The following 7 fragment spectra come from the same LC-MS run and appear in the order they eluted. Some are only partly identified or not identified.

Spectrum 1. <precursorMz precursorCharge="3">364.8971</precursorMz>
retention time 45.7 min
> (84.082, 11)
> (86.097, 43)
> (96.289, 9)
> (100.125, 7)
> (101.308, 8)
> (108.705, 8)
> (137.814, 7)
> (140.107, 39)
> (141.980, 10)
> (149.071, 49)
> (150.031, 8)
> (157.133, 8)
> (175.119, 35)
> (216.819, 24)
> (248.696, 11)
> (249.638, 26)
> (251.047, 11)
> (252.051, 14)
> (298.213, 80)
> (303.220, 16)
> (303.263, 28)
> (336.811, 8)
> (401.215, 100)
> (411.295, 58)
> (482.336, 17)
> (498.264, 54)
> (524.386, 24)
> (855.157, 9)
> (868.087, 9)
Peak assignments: y1 +R at 175.119, y3 +PE at 401.215, y4 +P at 498.264, y4(2+) at 249.638, b2 +IK(+56.03) at 298.213, b3 +I at 411.295, b4 +I at 524.386, int. K(+56.03)IIA at 482.336, imm. L/I at 86.097
Putative peptide: IK(+56.03)IIAPPER
Estimated confidence: very likely, 85%
Next best: another sequence or form [long shot, 15%]
Mods: propionylation on K2; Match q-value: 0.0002; Order taken from the database: I1-K2, P7-E8

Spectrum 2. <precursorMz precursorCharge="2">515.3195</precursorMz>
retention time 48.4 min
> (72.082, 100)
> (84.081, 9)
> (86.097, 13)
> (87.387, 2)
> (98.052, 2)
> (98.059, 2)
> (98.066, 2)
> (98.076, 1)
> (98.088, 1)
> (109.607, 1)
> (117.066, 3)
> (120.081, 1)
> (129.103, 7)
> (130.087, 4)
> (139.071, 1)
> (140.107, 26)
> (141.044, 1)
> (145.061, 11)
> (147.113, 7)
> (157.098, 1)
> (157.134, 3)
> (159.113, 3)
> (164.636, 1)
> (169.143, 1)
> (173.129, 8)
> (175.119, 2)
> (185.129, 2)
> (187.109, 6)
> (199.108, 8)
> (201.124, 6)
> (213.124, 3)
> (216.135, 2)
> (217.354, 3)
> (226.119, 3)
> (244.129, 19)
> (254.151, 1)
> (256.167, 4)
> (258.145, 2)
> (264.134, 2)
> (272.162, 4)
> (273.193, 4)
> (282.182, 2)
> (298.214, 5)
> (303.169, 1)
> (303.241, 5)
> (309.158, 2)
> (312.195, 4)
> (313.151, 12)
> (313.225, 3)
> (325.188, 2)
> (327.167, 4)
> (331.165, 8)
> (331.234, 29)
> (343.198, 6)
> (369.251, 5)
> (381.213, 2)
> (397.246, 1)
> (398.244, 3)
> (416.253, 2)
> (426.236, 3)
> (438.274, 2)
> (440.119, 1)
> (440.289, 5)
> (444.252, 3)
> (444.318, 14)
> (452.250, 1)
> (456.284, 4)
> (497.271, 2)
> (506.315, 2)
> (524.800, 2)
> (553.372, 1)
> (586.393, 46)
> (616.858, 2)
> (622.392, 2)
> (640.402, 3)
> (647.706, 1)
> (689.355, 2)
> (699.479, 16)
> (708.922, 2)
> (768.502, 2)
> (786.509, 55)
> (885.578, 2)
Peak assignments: y1 +K at 147.113, y2 +K(+56.03) at 331.234, y3 +L at 444.318, y5 +AA at 586.393, y6 +L at 699.479, y7 +S at 786.509, y8 +V at 885.578, b2 +SG at 145.061, b3 +V at 244.129, b4 +S at 331.165, y1-H2O at 129.103, y1-NH3 at 130.087, y2-H2O at 313.225, y7-H2O at 768.502, b3-H2O at 226.119, b4-H2O at 313.151, b5-H2O at 426.236, b6-H2O at 497.271, a2 at 117.066, a3 at 216.135, a4 at 303.169, precursor-H2O(2+) at 506.315, int. GV at 157.098, int. LA-CO at 157.134, int. VS-CO at 159.113, int. SL-CO at 173.129, int. LA at 185.129, int. VS at 187.109, int. SL at 201.124, int. SLA-H2O at 254.151, int. LAA at 256.167, int. SLA at 272.162, int. LK(+56.03) at 298.214, int. SLAA at 343.198, int. ALK(+56.03) at 369.251, int. AALK(+56.03) at 440.289, imm. V at 72.082, imm. K-NH3 at 84.081, imm. L/I at 86.097
Putative peptide: SGVSLAALK(+56.03)K
Estimated confidence: very likely, 90%
Mods: propionylation on K9; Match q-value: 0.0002; Order taken from the database: S1-G2

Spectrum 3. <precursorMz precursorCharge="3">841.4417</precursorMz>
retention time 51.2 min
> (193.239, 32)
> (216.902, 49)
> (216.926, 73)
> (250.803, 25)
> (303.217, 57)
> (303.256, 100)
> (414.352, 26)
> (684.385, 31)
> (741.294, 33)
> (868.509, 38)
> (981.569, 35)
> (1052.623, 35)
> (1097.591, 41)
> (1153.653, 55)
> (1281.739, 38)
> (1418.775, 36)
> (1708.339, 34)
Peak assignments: no ion series assigned
Putative peptide: no confident match

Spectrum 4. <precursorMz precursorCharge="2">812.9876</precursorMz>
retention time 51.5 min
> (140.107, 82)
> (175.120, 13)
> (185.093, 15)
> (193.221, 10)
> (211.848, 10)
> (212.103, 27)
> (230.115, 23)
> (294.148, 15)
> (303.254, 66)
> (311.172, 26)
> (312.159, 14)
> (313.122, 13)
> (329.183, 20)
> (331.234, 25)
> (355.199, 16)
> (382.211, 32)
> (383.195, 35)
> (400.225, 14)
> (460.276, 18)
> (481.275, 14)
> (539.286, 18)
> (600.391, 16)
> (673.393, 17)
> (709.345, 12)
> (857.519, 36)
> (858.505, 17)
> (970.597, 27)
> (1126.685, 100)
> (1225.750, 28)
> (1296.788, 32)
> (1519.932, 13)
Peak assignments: y2 +K(+56.03)K at 331.234, y3 +E at 460.276, y5 +NV at 673.393, y6 +K(+56.03) at 857.519, y7 +I at 970.597, y9 +GV at 1126.685, y10 +V at 1225.750, y11 +A at 1296.788, b2 +QT at 230.115, b3 +V at 329.183, b4 +A at 400.225, b2-H2O at 212.103, b3-H2O at 311.172, b3-NH3 at 312.159, b4-H2O at 382.211, b4-NH3 at 383.195, b5-H2O at 481.275, b6-NH3 at 539.286
Putative peptide: QTVAVGVIK(+56.03)NVEK(+56.03)K
Estimated confidence: very likely, 90%
Mods: propionylation on K9 and propionylation on K13; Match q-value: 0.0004; Order taken from the database: Q1-T2, G6-V7, N10-V11, K13-K14

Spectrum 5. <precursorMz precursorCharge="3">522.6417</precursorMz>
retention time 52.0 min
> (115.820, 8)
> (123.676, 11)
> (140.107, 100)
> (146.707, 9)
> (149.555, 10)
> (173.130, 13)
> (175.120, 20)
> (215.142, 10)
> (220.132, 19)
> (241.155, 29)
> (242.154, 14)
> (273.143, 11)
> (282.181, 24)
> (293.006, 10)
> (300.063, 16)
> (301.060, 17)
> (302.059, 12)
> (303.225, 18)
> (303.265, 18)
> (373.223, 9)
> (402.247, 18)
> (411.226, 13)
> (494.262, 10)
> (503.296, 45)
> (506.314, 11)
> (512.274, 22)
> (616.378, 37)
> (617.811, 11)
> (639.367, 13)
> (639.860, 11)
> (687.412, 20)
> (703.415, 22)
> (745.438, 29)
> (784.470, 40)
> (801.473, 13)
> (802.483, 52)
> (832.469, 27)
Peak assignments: y1 +R at 175.120, y3 +IN at 402.247, y4 +T at 503.296, y5 +L at 616.378, y6 +A at 687.412, y7 +P at 784.470, y11-H2O(2+) at 639.367, y11-NH3(2+) at 639.860, int. PAL at 282.181, int. PK(+56.03)E at 411.226, int. PK(+56.03)ET at 512.274
Putative peptide: VGIPK(+56.03)ETPALTINR picked at isotope +1
Estimated confidence: toss-up, 40%
Next best: another sequence or form [toss-up, 60%]

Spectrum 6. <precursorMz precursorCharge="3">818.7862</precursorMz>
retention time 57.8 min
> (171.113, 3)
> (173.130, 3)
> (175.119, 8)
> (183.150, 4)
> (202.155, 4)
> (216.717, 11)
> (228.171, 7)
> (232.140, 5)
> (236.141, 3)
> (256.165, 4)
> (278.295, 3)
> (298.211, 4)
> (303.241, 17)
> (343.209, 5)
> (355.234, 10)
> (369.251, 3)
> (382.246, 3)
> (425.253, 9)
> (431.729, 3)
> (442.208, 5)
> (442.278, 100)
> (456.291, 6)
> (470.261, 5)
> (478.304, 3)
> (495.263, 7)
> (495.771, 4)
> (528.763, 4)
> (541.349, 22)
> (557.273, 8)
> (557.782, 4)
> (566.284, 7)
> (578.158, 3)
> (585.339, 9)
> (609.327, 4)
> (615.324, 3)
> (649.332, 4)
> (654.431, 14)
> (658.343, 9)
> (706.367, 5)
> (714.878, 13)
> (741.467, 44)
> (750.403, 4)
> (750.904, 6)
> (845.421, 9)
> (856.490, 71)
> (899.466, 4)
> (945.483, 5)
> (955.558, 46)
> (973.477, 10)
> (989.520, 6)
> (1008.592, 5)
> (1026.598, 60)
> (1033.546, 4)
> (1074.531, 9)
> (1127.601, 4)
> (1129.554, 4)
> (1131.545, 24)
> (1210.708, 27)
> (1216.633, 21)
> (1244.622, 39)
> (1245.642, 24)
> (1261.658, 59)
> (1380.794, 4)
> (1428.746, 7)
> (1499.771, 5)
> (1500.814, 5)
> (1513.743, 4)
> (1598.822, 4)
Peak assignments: y1 +R at 175.119, y2 +G at 232.140, y4 +PI at 442.278, y5 +V at 541.349, y6 +L at 654.431, y7 +S at 741.467, y8 +D at 856.490, y9 +V at 955.558, y10 +A at 1026.598, y20(2+) at 1127.601, b4 at 456.291, b5 +E at 585.339, b12 at 1428.746, b12(2+) at 714.878, b13 +A at 1499.771, b13(2+) at 750.403, y4-NH3 at 425.253, y10-H2O at 1008.592, b12-NH3(2+) at 706.367, a2 at 173.130, int. GI at 171.113, int. SVR at 343.209, b13(2+) iso1 at 750.904
Putative peptide: ISVREPM(+15.99)QTGIK(+72.02)AVDSLVPIGR
Estimated confidence: likely, 75%
Next best: another sequence or form [long shot, 25%]

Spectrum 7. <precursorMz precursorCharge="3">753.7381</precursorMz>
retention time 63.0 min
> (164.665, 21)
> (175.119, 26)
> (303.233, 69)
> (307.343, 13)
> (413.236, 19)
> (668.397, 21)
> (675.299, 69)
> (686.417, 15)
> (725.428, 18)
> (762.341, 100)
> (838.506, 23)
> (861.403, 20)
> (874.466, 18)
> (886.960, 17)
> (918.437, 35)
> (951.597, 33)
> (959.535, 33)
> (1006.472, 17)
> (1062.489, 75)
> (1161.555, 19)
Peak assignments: y1 +R at 175.119, y7 at 675.299, y8 +S at 762.341, y9 +V at 861.403, y10 +G at 918.437, y12 +GS at 1062.489, y13 +V at 1161.555, b3 +DLK(+56.03) at 413.236, b5 +AK(+56.03) at 668.397, b6 +G at 725.428, b7 +I at 838.506, b8 +L at 951.597
Putative peptide: DLK(+56.03)AK(+56.03)GILFVGSGVSGGEEGAR
Estimated confidence: very likely, 85%
Next best: another sequence or form [long shot, 15%]
Mods: propionylation on K3 and propionylation on K5; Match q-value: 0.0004; Order taken from the database: D1-K3, A4-K5, G11-S12, G16-A21

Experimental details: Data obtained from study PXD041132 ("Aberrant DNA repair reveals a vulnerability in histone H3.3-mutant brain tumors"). The sample was obtained from Homo sapiens. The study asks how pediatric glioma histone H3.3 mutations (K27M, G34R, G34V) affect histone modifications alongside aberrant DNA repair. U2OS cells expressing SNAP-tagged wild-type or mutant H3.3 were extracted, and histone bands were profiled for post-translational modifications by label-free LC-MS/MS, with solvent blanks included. enzyme=trypsin. Note that the data were acquired on Q Exactive HF with HCD fragmentation.